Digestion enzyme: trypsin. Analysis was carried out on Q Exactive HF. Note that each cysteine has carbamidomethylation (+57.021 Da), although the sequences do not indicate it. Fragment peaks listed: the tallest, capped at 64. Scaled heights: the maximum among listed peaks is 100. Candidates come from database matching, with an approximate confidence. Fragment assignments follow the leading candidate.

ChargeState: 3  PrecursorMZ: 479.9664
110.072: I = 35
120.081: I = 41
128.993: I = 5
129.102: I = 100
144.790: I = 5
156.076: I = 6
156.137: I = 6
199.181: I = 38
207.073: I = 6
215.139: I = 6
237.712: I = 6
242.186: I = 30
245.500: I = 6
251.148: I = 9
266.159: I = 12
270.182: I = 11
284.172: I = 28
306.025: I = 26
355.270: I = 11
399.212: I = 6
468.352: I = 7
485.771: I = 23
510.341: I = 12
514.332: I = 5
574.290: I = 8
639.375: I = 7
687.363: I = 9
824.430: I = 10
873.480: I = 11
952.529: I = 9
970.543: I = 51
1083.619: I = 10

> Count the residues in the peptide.
A total of 12 residues.

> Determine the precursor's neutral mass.
Taking the proton mass 1.00728 off the m/z and then multiplying by 3 gives 1436.877 Da.

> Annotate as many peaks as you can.
110.072 -> Imm-H; 120.081 -> Imm-F; 129.102 -> y1-H2O+; 199.181 -> a2+; 242.186 -> internal LK; 251.148 -> internal LH; 266.159 -> y2-H2O+; 284.172 -> y2+; 355.270 -> b3+; 468.352 -> b4+; 485.771 -> y8++; 510.341 -> y4+; 574.290 -> internal PSFEL; 639.375 -> y5+; 873.480 -> y7+; 952.529 -> y8-H2O+; 970.543 -> y8+; 1083.619 -> y9+

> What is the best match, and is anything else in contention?
ILKLPSFELLHK (98%)

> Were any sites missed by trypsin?
1, after K3.

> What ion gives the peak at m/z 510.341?
The annotation at m/z 510.341 is y4+, which stands for the last 4 residues (LLHK), charge 1+.

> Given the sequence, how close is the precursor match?
The theoretical value, m/z 479.9658, yields a relative error of +1.3 ppm.

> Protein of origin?
DNA damage-binding protein 1 (DDB1, Q16531), residues 568 to 579.